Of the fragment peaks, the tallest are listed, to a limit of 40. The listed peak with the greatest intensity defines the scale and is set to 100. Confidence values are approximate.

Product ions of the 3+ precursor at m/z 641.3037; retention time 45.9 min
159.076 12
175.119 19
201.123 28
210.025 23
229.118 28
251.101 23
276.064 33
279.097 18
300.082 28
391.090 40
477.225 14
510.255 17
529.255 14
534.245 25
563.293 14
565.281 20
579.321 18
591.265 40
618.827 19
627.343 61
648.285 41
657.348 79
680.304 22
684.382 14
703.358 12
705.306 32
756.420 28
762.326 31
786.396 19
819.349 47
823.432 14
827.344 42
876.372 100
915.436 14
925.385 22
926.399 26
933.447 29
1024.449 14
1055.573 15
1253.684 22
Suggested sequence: DGSKTTITELGGGGGGGGGGMR
Confidence in the match: 99%
Close rivals: -
Chemical formula: C75H128N26O31S | Theoretical neutral mass: 1920.8960 Da | Precursor error: -3.5 ppm | Matched intensity: 38% | Bond coverage: 11 of 21 | Protein: Fibrinogen alpha chain (LOC106578169, A0A1S3N9Y0) | Protein positions: 306-327 | Precursor neutral mass: 1920.889 Da
Peak identities: 175.119 is y1 | 477.225 is y5 | 534.245 is y6 | 591.265 is y7 | 648.285 is y8 | 703.358 is b7 | 705.306 is y9 | 762.326 is y10 | 786.396 is b8-H2O | 819.349 is y11 | 876.372 is y12 | 915.436 is b9-H2O | 933.447 is b9
Further peaks fit a co-eluting peptide: DC(cam)DYLPTGNKVPRPC(cam)K, 3+, precursor 640.64. Ions: 276.064 is b2 | 391.090 is b3 | 657.348 is y5 | 756.420 is y6 | 1055.573 is y9

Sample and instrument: The sample under study is from Salmo salar. Experimental condition: material: blood plasma. Cleavage enzyme: trypsin. MS/MS acquired on Q Exactive.